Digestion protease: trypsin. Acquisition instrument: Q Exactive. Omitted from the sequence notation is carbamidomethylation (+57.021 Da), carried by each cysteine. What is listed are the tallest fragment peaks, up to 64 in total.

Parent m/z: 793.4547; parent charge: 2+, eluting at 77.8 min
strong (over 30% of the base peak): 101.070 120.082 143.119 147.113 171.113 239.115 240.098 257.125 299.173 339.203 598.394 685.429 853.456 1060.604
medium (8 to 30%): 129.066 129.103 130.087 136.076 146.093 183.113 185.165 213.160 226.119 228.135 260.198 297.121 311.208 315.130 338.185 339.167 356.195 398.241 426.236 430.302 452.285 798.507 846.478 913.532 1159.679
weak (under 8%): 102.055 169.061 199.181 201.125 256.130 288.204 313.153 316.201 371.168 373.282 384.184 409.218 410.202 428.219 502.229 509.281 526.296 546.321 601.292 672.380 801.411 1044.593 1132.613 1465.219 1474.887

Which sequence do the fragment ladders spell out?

Precursor: m/z 793.4547; charge: 2+; neutral mass: 1584.895 Da.

y ladder, starting at 19.018 for water plus a proton, read from the C-terminus:
y1 147.113: +128.095 = K
y2 260.198: +113.085 = L/I
y3 373.282: +113.084 = L/I
y4 430.302: +57.020 = G
y6 598.394: +168.092 = a gap, perhaps A + P
y7 685.429: +87.035 = S
y8 798.507: +113.078 = L/I
y9 913.532: +115.025 = D
y10 1060.604: +147.072 = F
y11 1159.679: +99.075 = V
The last y ion falls 426.22 short of MH+, which corresponds to a gap, not read here

b series from the N-terminal end, starting value H+ (1.007):
b2 171.113: +170.106 = a gap, perhaps A + V, or G + L/I
b3 299.173: +128.060 = Q
b5 526.296: +227.123 = a gap, perhaps A + R, or L/I + N, or Q + V

Joining the ladders at b 299.173 and y 1159.679: 128.06 = Q

Putting the steps together: {170.106}QQVFDLS{168.092}GLLK. This is not a full sequence. L = Leu or Ile.

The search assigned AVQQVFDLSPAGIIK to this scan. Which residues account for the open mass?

170.106: AV, 170.106 by calculation
168.092: PA, 168.090 by calculation
The peptide's calculated mass is 1584.888 Da.

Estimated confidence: secure
What each peak is: 147.113 y1, 260.198 y2, 373.282 y3, 430.302 y4, 598.394 y6, 685.429 y7, 798.507 y8, 913.532 y9, 1060.604 y10, 1159.679 y11, 171.113 b2, 299.173 b3, 526.296 b5, 129.103 y1-H2O, 130.087 y1-NH3, 409.218 b4-H2O, 410.202 b4-NH3, 509.281 b5-NH3, 143.119 a2, 129.066 int AG, 183.113 int LS-H2O, 201.125 int LS, 226.119 int PAG, 228.135 int VQ, 256.130 int SPA, 257.125 int QQ, 313.153 int SPAG, 339.203 int PAGI, 356.195 int VQQ, 452.285 int PAGII, 101.070 imm. Q, 120.082 imm. F